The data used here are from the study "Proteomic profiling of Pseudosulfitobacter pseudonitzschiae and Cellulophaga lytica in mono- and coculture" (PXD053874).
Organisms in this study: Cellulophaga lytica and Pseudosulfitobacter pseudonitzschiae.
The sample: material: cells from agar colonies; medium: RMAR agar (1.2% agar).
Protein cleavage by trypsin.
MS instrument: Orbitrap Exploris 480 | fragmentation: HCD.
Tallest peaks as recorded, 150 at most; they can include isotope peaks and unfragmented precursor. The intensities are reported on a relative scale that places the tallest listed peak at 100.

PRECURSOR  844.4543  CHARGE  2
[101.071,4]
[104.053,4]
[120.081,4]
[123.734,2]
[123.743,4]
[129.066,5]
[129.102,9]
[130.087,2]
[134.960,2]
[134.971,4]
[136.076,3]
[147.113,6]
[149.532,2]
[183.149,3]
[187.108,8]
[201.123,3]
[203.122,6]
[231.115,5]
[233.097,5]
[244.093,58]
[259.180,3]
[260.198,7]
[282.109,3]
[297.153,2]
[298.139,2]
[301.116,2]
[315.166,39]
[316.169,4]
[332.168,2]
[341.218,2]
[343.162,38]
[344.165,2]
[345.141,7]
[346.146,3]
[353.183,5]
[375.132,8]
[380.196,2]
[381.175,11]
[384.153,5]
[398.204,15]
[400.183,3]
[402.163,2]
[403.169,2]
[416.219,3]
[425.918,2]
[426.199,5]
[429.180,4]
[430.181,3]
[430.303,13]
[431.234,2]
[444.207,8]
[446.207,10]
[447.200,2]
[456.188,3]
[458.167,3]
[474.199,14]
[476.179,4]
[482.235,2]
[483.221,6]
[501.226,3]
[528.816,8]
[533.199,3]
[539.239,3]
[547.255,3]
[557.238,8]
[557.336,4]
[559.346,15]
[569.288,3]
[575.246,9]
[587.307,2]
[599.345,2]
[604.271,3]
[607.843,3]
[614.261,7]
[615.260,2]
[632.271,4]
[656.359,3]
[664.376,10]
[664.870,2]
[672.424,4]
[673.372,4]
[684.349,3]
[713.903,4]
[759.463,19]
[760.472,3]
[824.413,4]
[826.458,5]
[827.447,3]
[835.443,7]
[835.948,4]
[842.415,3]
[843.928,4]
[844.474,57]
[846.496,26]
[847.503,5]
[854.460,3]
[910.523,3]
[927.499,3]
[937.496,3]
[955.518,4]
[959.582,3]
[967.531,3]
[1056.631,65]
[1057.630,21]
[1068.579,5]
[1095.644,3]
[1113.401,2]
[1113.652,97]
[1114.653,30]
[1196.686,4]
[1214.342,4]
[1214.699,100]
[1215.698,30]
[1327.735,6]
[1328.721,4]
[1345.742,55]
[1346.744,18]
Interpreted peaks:
y(1) +K: 147.113
y(2) +L: 260.198
y(4) +GL: 430.303
y(5) +E: 559.346
y(6) +I: 672.424
y(7) +S: 759.463
y(8) +S: 846.496
y(9) +L: 959.582
y(10) +P: 1056.631
y(10)(2+): 528.816
y(11) +G: 1113.652
y(11)(2+): 557.336
y(12) +T: 1214.699
y(13) +M: 1345.742
y(13)(2+): 673.372
b(2) +GA: 129.066
b(3) +D: 244.093
b(4) +V: 343.162
b(5) +M: 474.199
b(6) +T: 575.246
b(7) +G: 632.271
b(9) +PL: 842.415
y(1)-H2O: 129.102
y(1)-NH3: 130.087
y(11)-H2O: 1095.644
y(12)-H2O: 1196.686
y(12)-NH3(2+): 599.345
y(13)-H2O: 1327.735
y(13)-NH3: 1328.721
y(13)-H2O(2+): 664.376
y(14)-H2O(2+): 713.903
b(5)-H2O: 456.188
b(6)-H2O: 557.238
b(7)-H2O: 614.261
a(2): 101.071
a(4): 315.166
a(5): 446.207
a(6): 547.255
parent-H2O(2+): 835.443
int. LS: 201.123
int. VM-CO: 203.122
int. VM: 231.115
int. MT: 233.097
int. DVM: 346.146
Imm-M: 104.053
a(4) iso1: 316.169
b(4) iso1: 344.165
b(7)-H2O iso1: 615.260
y(7) iso1: 760.472
parent-H2O(2+) iso1: 835.948
y(8) iso1: 847.503
y(10) iso1: 1057.630
y(11) iso1: 1114.653
y(12) iso1: 1215.698
y(13) iso1: 1346.744
Putative peptide: GADVMTGPLSSIEGLLK
Assignment confidence: 99%
Calculated mass: 1686.8862 Da
Mass error: +4.6 ppm
Protein match: Probable transaldolase (tal, F0R9Y7)
Residues: 182-198
Residues whose order the peaks leave open: G1-A2, G14-L15